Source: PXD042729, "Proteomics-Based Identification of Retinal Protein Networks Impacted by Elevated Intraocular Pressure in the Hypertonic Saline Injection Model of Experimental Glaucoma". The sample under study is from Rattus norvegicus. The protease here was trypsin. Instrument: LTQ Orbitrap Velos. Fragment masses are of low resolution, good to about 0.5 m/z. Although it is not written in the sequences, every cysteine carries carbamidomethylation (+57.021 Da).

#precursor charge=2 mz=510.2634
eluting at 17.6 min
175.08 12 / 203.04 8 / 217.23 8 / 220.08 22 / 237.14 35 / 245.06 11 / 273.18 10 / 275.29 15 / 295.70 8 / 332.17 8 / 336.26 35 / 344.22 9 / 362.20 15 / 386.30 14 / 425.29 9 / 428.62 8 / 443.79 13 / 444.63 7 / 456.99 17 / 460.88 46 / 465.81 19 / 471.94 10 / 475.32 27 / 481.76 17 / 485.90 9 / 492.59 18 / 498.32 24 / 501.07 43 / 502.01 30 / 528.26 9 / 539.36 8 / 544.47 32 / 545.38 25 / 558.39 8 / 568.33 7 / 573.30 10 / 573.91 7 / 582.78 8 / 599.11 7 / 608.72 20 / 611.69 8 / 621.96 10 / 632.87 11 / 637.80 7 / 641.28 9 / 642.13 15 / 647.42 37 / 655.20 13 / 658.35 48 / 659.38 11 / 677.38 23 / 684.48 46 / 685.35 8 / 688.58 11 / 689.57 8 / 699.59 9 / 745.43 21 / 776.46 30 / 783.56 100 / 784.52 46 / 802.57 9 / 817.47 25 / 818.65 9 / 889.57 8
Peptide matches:
#1 AMENVLSGKA (prob. 99%)
Monoisotopic mass: 1018.5117 Da
Organism: Rattus norvegicus
Order taken from the database: A1-M2, N4-V5, G8-A10
Annotation: y3 (275.29) | y4 (362.20) | y5 (475.32) | y8 (817.47) | b2 (203.04) | b3 (332.17) | b6 (658.35) | b7 (745.43) | y4-H2O (344.22) | b5-NH3 (528.26) | b6-NH3 (641.28) | a2 (175.08) | parent-H2O^2 (501.07) | b6 13C (659.38) | y8 13C (818.65)